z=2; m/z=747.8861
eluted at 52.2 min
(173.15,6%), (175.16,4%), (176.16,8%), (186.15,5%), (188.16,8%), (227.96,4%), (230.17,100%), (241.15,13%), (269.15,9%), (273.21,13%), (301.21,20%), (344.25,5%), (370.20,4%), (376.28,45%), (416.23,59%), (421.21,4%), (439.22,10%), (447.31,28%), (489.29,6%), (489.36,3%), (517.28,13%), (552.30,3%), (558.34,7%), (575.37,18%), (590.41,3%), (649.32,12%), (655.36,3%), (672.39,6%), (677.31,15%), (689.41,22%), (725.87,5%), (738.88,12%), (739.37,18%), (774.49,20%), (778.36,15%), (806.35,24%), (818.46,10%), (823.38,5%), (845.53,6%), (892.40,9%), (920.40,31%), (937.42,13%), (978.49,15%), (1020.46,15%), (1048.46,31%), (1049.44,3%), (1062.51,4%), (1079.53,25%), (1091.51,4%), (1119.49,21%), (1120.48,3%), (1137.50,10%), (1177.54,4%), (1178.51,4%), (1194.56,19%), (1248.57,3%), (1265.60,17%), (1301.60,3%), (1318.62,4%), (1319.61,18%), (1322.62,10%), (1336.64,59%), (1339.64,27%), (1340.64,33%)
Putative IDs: {"(tmt)-ADTC(cam)ENQAK(tmt)": "99%"}
Mods: a TMT 6/10/11-plex tag on the N-terminus, carbamidomethylation on C4 and a TMT 6/10/11-plex tag on K9; Error: +1.8 ppm; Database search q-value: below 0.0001; Protein: Tropomyosin-2 (Tm2, P09491); Species: Drosophila melanogaster; Observed mass: 1493.758 Da; Residues whose order the peaks leave open: none
Interpreted peaks: 376.28 [y1]; 447.31 [y2]; 575.37 [y3]; 689.41 [y4]; 818.46 [y5]; 978.49 [y6]; 1079.53 [y7]; 1194.56 [y8]; 301.21 [b1]; 416.23 [b2]; 517.28 [b3]; 677.31 [b4]; 806.35 [b5]; 920.40 [b6]; 1048.46 [b7]; 1119.49 [b8]; 558.34 [y3-17]; 672.39 [y4-17]; 1062.51 [y7-17]; 1177.54 [y8-17]; 273.21 [a1]; 489.29 [a3]; 649.32 [a4]; 778.36 [a5]; 892.40 [a6]; 1020.46 [a7]; 738.88 [p-18^2]; 739.37 [p-17^2]; 230.17 [whole tag]

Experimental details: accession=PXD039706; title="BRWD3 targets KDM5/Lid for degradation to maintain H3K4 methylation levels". Derived from Drosophila melanogaster. The sample: material: embryos; time: 18-24 h after egg laying; extract: anti-HA immunoprecipitation; mixed conditions: BRWD3-HA IP and Oregon-R control IP, 3 replicates each. Protease: trypsin. The instrument was Orbitrap Fusion, and the fragmentation method was HCD.